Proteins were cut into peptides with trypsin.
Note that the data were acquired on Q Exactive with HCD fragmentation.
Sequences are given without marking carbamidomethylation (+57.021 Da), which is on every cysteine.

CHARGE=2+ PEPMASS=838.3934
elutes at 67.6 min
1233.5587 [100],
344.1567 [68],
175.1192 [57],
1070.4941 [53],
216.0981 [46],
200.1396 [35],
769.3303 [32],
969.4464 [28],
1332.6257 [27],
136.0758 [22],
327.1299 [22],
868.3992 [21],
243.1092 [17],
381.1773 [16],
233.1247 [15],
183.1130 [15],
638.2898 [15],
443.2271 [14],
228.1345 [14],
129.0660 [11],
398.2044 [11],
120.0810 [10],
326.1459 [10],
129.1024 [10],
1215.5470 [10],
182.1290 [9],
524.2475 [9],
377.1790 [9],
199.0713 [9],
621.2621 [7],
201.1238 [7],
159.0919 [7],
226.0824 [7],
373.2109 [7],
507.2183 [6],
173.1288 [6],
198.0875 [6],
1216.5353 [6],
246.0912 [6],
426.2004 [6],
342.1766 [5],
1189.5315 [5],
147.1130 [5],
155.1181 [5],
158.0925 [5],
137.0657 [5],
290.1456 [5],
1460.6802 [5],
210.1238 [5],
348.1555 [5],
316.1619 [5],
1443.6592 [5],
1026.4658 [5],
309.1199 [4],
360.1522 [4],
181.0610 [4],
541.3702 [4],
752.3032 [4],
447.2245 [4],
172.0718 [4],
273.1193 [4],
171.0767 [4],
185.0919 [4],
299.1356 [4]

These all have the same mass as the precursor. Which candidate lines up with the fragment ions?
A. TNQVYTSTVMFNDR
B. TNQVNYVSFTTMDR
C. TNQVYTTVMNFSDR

Pick C, TNQVYTTVMNFSDR. The number of matched b and y ions is 10 for A, 8 for B and 15 for C.

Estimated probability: 0.99
Ions assigned: 120.0810: Imm-F, 136.0758: Imm-Y, 158.0925: y(1)-NH3+, 173.1288: internal-TV-CO, 175.1192: y(1)+, 183.1130: internal-TV-H2O, 198.0875: b(2)-H2O+, 199.0713: b(2)-NH3+, 200.1396: internal-QV-CO, 201.1238: internal-TV, 216.0981: b(2)+, 228.1345: internal-QV, 243.1092: internal-NQ, 246.0912: internal-MN, 273.1193: y(2)-NH3+, 290.1456: y(2)+, 316.1619: a(3)+, 326.1459: b(3)-H2O+, 327.1299: b(3)-NH3+, 342.1766: internal-NQV, 344.1567: b(3)+, 360.1522: y(3)-NH3+, 377.1790: y(3)+, 426.2004: b(4)-NH3+, 443.2271: b(4)+, 507.2183: y(4)-NH3+, 524.2475: y(4)+, 621.2621: y(5)-NH3+, 638.2898: y(5)+, 752.3032: y(6)-NH3+, 769.3303: y(6)+, 868.3992: y(7)+, 969.4464: y(8)+, 1070.4941: y(9)+, 1215.5470: y(10)-H2O+, 1216.5353: y(10)-NH3+, 1233.5587: y(10)+, 1332.6257: y(11)+, 1443.6592: y(12)-NH3+, 1460.6802: y(12)+